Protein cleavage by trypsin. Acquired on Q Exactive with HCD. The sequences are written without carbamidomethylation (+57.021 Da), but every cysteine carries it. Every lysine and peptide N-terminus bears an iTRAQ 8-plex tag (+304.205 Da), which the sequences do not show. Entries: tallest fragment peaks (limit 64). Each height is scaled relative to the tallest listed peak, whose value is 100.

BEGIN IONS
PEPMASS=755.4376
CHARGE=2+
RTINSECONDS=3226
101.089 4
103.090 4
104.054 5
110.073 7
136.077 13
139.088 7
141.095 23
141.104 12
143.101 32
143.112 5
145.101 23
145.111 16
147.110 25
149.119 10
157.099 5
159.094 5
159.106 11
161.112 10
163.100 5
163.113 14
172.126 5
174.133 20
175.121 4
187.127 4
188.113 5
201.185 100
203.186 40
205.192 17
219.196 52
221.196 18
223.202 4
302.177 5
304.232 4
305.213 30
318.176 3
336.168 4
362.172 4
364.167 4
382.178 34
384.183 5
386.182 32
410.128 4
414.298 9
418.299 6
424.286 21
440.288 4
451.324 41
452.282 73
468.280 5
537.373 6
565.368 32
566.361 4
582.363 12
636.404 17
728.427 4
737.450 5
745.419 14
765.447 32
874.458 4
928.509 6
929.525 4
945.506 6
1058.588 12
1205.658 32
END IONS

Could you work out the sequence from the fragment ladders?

The precursor ion (m/z 755.4376, charge 2+) has a neutral mass of 1508.861 Da.

Take water plus a proton (19.018) as the start and read the y series from the C-terminus:
y1 451.324: +432.306 = K(+304.21)
y2 582.363: +131.039 = M
y3 745.419: +163.056 = Y
y4 874.458: +129.039 = E
y5 945.506: +71.048 = A
y6 1058.588: +113.082 = L/I
From the last y ion to the intact peptide (MH+): 451.28 = F with the terminal +304.21

b ladder from the N-terminus, baseline proton = 1.007:
b1 452.282: +451.275 = F with the terminal +304.21
b2 565.368: +113.086 = L/I
b3 636.404: +71.036 = A
b4 765.447: +129.043 = E
b5 928.509: +163.062 = Y
Mass difference, last b ion to MH+ minus H2O: 563.35 = a gap that could be K(+304.21) + M

For the matched peptide, FLAEYMK, the calculated mass is 1508.852 Da. The mass differences alone cannot distinguish L from I.

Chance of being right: 90%
Fragment annotation:
* 104.054 = immonium M
* 136.077 = immonium Y
* 305.213 = whole tag
* 424.286 = a1
* 451.324 = y1
* 452.282 = b1
* 537.373 = a2
* 565.368 = b2
* 582.363 = y2
* 636.404 = b3
* 737.450 = a4
* 745.419 = y3
* 765.447 = b4
* 874.458 = y4
* 928.509 = b5
* 945.506 = y5
* 1058.588 = y6